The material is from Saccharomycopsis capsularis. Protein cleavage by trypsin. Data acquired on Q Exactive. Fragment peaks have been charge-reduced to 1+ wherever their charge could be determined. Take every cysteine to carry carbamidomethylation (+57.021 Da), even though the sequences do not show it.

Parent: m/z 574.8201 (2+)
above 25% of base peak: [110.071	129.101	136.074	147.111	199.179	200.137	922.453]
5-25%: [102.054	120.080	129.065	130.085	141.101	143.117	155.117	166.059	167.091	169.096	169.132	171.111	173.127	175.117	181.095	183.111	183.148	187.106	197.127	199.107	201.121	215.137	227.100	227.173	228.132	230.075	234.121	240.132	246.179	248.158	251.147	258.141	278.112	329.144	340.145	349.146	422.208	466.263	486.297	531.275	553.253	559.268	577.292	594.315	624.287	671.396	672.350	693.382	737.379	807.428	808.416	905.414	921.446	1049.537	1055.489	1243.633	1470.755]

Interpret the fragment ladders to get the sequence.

The uncharged mass of the precursor at m/z 574.8201 (2+) is 1147.626 Da.

y series, reading in from the C-terminus, initial value water plus a proton (19.018):
y1 147.111: +128.093 = K
y2 246.179: +99.068 = V
y4 466.263: +220.084 = a gap that may be G + Y (this step gives no order)
y5 594.315: +128.052 = Q
y6 693.382: +99.067 = V
y7 808.416: +115.034 = D
y8 922.453: +114.037 = N
How far from the last y ion to MH+? 226.18 = a gap consistent with L/I + L/I

Reading, N- to C-terminus: <226.18>NDVQ<220.084>VK (unresolved stretches are given as masses).

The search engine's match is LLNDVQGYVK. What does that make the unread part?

LL accounts for the 226.18 gap (calc. 226.168).
GY accounts for the 220.084 gap (calc. 220.085).
Total: 1147.624 Da calculated, 1147.626 Da from the precursor.

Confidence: 0.99
Fragment ions: {"129.10": "y1-H2O", "130.09": "y1-NH3", "136.07": "imm. Y", "147.11": "y1", "199.18": "a2", "227.17": "b2", "246.18": "y2", "329.14": "internal NDV", "349.15": "internal QGY", "466.26": "y4", "577.29": "y5-NH3", "594.32": "y5", "693.38": "y6", "808.42": "y7", "922.45": "y8"}